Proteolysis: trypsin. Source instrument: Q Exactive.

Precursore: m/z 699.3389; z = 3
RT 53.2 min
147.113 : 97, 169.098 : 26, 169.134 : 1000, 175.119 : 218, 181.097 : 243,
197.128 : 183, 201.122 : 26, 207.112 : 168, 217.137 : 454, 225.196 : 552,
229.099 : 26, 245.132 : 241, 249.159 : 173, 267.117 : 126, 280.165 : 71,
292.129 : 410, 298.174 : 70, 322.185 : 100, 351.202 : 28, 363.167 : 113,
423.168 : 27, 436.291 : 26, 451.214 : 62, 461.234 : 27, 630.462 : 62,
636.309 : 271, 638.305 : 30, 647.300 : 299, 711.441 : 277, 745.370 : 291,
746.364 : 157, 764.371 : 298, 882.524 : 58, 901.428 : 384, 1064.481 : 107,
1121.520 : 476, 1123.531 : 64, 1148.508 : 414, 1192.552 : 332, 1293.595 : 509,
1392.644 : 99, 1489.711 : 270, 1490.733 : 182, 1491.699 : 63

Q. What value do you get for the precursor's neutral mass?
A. 2094.995 Da [(m/z − 1.00728) × 3].

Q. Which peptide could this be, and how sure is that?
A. LMYQAPVTAGYHQSTWSR (prob. 99%)

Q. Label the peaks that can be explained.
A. 169.098 is internal AP, 169.134 is internal PV-CO, 175.119 is y1+, 197.128 is internal PV, 201.122 is internal VT, 217.137 is a2+, 245.132 is b2+, 280.165 is internal PVT-H2O, 292.129 is internal YQ, 298.174 is internal PVT, 363.167 is internal YQA, 423.168 is internal MYQ, 451.214 is y7++, 636.309 is y5+, 638.305 is y11-H2O++, 647.300 is y11++, 745.370 is y13++, 746.364 is y6-H2O+, 764.371 is y6+, 901.428 is y7+, 1064.481 is y8+, 1121.520 is y9+, 1192.552 is y10+, 1293.595 is y11+, 1392.644 is y12+, 1489.711 is y13+

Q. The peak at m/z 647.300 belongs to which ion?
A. You are looking at y11++ at m/z 647.300, which corresponds to the last 11 residues (TAGYHQSTWSR), charge 2+.

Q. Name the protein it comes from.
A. AT3g02420/F16B3_5 (At3g02420, Q9M898), residues 302 to 319.

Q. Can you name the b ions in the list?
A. b2.